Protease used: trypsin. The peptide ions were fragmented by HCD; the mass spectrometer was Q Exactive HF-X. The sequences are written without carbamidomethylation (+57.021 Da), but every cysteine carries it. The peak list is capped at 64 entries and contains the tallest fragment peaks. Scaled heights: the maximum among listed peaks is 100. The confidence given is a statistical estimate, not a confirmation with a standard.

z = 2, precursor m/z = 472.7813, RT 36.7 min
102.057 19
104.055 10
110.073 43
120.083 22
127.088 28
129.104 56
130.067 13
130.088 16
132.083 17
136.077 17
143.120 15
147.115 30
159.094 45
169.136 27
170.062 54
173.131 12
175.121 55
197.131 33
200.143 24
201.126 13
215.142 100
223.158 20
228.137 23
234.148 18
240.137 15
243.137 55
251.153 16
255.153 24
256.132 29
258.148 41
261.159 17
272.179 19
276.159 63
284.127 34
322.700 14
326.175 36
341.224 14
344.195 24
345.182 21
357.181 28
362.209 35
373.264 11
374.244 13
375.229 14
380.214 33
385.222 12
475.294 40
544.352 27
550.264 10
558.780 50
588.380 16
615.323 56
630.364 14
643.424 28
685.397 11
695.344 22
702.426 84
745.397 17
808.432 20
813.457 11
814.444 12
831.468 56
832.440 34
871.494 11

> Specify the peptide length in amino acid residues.
It has 8 residues.

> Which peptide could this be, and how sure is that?
IENLIQSK
Reliability: 99%

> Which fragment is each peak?
102.057 is imm E, 129.104 is y1-H2O, 130.088 is y1-NH3, 147.115 is y1, 215.142 is a2, 234.148 is y2, 243.137 is b2, 341.224 is internal-NLI, 344.195 is y3-H2O, 345.182 is y3-NH3, 357.181 is b3, 362.209 is y3, 475.294 is y4, 588.380 is y5, 685.397 is y6-NH3, 702.426 is y6, 813.457 is y7-H2O, 814.444 is y7-NH3, 831.468 is y7

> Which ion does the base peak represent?
For m/z 215.142, the assignment is a2: the first 2 residues (IE), charge 1+, minus CO.

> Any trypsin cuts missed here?
Zero missed sites.

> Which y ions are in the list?
y1, y2, y3, y4, y5, y6 and y7.